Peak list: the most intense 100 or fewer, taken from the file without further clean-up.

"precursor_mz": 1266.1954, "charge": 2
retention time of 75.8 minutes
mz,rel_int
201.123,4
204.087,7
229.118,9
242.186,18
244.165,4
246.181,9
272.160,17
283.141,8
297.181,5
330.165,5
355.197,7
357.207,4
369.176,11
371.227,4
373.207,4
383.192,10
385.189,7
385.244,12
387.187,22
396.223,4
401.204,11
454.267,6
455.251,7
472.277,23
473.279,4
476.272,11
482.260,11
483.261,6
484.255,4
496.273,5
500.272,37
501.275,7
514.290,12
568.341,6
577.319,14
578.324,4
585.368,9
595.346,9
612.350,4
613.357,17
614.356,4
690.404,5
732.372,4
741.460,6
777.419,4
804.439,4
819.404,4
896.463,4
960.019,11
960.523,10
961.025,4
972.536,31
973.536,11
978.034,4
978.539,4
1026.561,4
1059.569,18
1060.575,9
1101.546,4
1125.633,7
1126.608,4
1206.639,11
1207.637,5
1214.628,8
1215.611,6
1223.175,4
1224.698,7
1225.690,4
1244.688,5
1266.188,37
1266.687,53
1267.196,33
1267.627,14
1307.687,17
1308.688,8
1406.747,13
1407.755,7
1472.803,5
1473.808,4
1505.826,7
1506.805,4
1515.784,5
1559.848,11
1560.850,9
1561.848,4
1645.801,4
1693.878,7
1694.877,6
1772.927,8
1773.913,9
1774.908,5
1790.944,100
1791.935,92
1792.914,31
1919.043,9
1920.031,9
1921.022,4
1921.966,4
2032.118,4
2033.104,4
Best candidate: VETGILKPGMVVTFSPANITTEVK 99%
Modified residues: none
Formula: C114H191N27O35S
Theoretical neutral mass: 2530.3717 Da
Precursor error: +1.8 ppm
Intensity explained: 80%
Backbone bonds with an ion: 18 of 23
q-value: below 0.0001
Matched peaks: [(246.181, "y(2)+"), (476.272, "y(4)+"), (577.319, "y(5)+"), (690.404, "y(6)+"), (804.439, "y(7)+"), (972.536, "y(9)+"), (1059.569, "y(10)+"), (1206.639, "y(11)+"), (1307.687, "y(12)+"), (1406.747, "y(13)+"), (1505.826, "y(14)+"), (1693.878, "y(16)+"), (1790.944, "y(17)+"), (1919.043, "y(18)+"), (960.019, "y(18)++"), (2032.118, "y(19)+"), (229.118, "b(2)+"), (330.165, "b(3)+"), (387.187, "b(4)+"), (500.272, "b(5)+"), (613.357, "b(6)+"), (741.460, "b(7)+"), (1026.561, "b(10)+"), (1125.633, "b(11)+"), (1224.698, "b(12)+"), (1472.803, "b(14)+"), (1559.848, "b(15)+"), (978.034, "b(19)++"), (357.207, "y(3)-H2O+"), (1772.927, "y(17)-H2O+"), (369.176, "b(4)-H2O+"), (482.260, "b(5)-H2O+"), (595.346, "b(6)-H2O+"), (201.123, "a(2)+"), (472.277, "a(5)+"), (1266.188, "precursor++"), (242.186, "int(LK)"), (272.160, "int(TGI)"), (283.141, "int(PAN)"), (385.189, "int(PGMV)"), (385.244, "int(TGIL)"), (396.223, "int(PANI)"), (401.204, "int(ETGI)"), (484.255, "int(PGMVV)"), (473.279, "a(5)+ isotope"), (483.261, "b(5)-H2O+ isotope"), (501.275, "b(5)+ isotope"), (578.324, "y(5)+ isotope"), (614.356, "b(6)+ isotope"), (960.523, "y(18)++ isotope"), (961.025, "y(18)++ 2nd isotope"), (973.536, "y(9)+ isotope"), (978.539, "b(19)++ isotope"), (1060.575, "y(10)+ isotope"), (1207.637, "y(11)+ isotope"), (1266.687, "precursor++ isotope"), (1267.196, "precursor++ 2nd isotope"), (1308.688, "y(12)+ isotope"), (1407.755, "y(13)+ isotope"), (1473.808, "b(14)+ isotope"), (1560.850, "b(15)+ isotope"), (1561.848, "b(15)+ 2nd isotope"), (1694.877, "y(16)+ isotope"), (1791.935, "y(17)+ isotope"), (1920.031, "y(18)+ isotope"), (1921.022, "y(18)+ 2nd isotope"), (2033.104, "y(19)+ isotope")]

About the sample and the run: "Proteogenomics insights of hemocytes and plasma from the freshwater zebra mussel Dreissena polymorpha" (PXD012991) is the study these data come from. The sample under study is from Dreissena polymorpha. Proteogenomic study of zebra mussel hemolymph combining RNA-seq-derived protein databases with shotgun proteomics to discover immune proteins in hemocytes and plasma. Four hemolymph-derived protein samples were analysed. Cleavage enzyme: trypsin. MS instrument: Q Exactive.